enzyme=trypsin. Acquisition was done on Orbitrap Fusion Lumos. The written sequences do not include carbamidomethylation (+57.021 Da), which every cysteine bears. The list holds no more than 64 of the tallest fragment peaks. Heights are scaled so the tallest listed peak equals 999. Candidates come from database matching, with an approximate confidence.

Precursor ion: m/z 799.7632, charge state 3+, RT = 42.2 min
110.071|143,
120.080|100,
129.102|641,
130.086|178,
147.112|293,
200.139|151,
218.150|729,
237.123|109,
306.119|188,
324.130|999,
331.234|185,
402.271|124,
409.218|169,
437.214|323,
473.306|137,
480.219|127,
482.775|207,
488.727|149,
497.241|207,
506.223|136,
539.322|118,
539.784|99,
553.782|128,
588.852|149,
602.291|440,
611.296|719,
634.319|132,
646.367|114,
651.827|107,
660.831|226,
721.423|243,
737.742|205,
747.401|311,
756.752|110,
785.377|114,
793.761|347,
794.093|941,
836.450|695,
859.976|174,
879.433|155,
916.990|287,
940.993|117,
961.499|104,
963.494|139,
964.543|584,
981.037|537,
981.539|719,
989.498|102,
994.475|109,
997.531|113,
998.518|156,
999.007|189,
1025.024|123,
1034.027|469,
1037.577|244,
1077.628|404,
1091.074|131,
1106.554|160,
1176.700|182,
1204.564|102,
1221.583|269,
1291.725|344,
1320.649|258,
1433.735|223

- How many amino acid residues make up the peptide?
  Length: 22 residues.

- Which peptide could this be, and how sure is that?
  EGHIKDAQNIDVLKDTFAAIAK (confidence 99%)

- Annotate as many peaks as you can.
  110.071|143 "imm H",
120.080|100 "imm F",
129.102|641 "y1-H2O",
130.086|178 "y1-NH3",
147.112|293 "y1",
200.139|151 "y2-H2O",
218.150|729 "y2",
237.123|109 "n/a",
306.119|188 "b3-H2O",
324.130|999 "b3",
331.234|185 "y3",
402.271|124 "y4",
409.218|169 "a4",
437.214|323 "b4",
473.306|137 "y5",
480.219|127 "n/a",
482.775|207 "y9^2+",
488.727|149 "b9-NH3^2+",
497.241|207 "b9^2+",
506.223|136 "n/a",
539.322|118 "y10^2+",
539.784|99 "n/a",
553.782|128 "b10^2+",
588.852|149 "y11^2+",
602.291|440 "b11-H2O^2+",
611.296|719 "b11^2+",
634.319|132 "n/a",
646.367|114 "y12^2+",
651.827|107 "b12-H2O^2+",
660.831|226 "b12^2+",
721.423|243 "y7",
737.742|205 "y20^3+",
747.401|311 "n/a",
756.752|110 "y21^3+",
785.377|114 "n/a",
793.761|347 "prec-H2O^3+",
794.093|941 "prec-NH3^3+",
836.450|695 "y8",
859.976|174 "n/a",
879.433|155 "b8",
916.990|287 "y17^2+",
940.993|117 "n/a",
961.499|104 "n/a",
963.494|139 "n/a",
964.543|584 "y9",
981.037|537 "y18^2+",
981.539|719 "y18^2+ 13C",
989.498|102 "b18-H2O^2+",
994.475|109 "n/a",
997.531|113 "n/a",
998.518|156 "b18^2+",
999.007|189 "n/a",
1025.024|123 "b19-H2O^2+",
1034.027|469 "b19^2+",
1037.577|244 "y19^2+",
1077.628|404 "y10",
1091.074|131 "n/a",
1106.554|160 "b10",
1176.700|182 "y11",
1204.564|102 "b11-NH3",
1221.583|269 "b11",
1291.725|344 "y12",
1320.649|258 "b12",
1433.735|223 "b13"